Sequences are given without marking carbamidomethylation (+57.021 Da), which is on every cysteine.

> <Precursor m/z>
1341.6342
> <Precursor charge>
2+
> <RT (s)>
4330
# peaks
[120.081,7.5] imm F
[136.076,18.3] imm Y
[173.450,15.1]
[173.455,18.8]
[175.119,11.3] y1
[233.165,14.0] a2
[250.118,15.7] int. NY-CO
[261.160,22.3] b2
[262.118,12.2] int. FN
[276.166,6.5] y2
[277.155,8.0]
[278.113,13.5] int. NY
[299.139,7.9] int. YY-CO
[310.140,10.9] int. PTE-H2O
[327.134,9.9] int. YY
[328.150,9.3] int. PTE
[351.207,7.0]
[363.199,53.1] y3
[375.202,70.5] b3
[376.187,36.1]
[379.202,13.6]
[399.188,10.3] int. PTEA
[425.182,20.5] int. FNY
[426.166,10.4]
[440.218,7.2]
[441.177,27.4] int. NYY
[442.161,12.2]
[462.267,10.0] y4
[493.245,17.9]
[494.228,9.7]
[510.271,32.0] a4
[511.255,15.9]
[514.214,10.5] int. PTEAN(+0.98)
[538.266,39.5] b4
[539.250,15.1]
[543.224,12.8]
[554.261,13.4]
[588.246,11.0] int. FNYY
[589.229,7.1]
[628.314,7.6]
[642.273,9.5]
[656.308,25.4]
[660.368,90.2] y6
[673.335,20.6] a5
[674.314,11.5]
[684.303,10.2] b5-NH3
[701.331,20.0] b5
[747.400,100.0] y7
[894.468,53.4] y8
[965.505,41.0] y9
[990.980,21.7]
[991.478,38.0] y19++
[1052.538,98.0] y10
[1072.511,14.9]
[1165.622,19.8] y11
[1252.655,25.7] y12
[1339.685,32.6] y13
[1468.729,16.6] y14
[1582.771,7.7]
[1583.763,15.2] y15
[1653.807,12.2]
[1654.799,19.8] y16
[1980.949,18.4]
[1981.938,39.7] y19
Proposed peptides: {"LFNYYPTEAN(+0.98)ESSISAFSPTVSTR": 0.80, "LFNYYPTEANESSISAFSPTVSTR at M+1": 0.05, "LFN(+0.98)YYPTEANESSISAFSPTVSTR": 0.05}
From protein: Heat shock protein Hsp20 (SMUL_0547, A0AA86AL32)
Position in protein: 19-42
Species: Sulfurospirillum multivorans
Observed mass: 2681.254 Da

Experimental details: The study's record names Sulfurospirillum multivorans and Sulfurospirillum cavolei NBRC 109482. The sample: material: cells; extract: crude extract, short SDS gel cleanup. The digesting enzyme was trypsin. Precursors were fragmented using HCD; instrument: Orbitrap Fusion.